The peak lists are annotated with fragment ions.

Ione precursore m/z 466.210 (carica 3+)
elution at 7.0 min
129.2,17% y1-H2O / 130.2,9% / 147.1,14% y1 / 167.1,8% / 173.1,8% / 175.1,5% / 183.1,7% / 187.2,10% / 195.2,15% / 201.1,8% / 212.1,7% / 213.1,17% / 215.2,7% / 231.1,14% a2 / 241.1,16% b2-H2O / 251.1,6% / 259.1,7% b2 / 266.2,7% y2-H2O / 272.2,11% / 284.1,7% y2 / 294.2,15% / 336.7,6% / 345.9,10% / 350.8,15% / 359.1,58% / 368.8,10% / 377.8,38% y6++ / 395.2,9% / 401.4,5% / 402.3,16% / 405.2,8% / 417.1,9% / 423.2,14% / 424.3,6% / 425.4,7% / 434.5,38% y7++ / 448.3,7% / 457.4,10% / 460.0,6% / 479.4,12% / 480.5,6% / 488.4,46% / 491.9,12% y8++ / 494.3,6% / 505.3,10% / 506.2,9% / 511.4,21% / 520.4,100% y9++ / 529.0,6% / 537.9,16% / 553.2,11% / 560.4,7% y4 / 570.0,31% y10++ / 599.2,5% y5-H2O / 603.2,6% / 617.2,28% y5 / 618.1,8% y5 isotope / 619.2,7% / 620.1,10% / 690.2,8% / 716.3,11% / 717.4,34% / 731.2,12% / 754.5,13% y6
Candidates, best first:
1. EEVGDLHGEM(+15.99)HK - confident
Modified residues: oxidation on M10; Molecular formula: C57H89N17O22S; Calculated mass: 1395.6089 Da; Intensity explained: 39%; Bond coverage: 9 of 11; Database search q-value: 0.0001; From protein: Isoform 2 of Centrosomal protein of 170 kDa (CEP170, Q5SW79-2); Residues: 1218-1229; Measured neutral mass: 1395.608 Da; Residues the ladder does not order: E9-M10

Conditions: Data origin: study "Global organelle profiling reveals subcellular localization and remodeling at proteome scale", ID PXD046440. Species listed for the study: Homo sapiens and Human coronavirus OC43. The sample: strain: HEK293; material: cells. Proteins were digested with trypsin. Measured on Orbitrap Fusion Lumos (HCD). Fragment m/z values are accurate only to about 0.5.